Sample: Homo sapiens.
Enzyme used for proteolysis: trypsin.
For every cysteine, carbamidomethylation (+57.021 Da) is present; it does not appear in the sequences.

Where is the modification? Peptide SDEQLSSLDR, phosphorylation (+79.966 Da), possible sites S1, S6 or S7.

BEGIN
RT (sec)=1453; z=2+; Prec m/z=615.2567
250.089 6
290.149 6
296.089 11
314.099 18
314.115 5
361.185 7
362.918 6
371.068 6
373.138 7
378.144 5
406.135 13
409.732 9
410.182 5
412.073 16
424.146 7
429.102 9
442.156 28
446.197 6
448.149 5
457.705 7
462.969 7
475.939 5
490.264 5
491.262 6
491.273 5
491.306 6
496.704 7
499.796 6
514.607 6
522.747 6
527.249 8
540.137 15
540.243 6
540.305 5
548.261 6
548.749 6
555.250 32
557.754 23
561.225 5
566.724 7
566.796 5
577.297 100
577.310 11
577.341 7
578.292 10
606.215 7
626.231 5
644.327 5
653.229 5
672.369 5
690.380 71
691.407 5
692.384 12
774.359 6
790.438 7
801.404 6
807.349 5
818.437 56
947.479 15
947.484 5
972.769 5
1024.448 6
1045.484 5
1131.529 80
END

Ion(s) y5 at 577.297, y6 at 690.380 and y7 at 818.437: match for S1, no match for S6. The ions y5 at 577.297, y6 at 690.380 and y7 at 818.437 fit S1 and not S7. The site is S1, that is, S(ph)DEQLSSLDR.

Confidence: confident
Explained peaks: y2 290.149, y4 490.264, y5 577.297, y6 690.380, y7 818.437, y8 947.479, b3 412.073, b4 540.137, b5 653.229, y6-H2O 672.369, y7-NH3 801.404, y9-NH3 1045.484, y9-H2O 2+ 522.747, b3-H3PO4 314.099, b4-H3PO4 442.156, b5-H3PO4 555.250, internal DEQ 373.138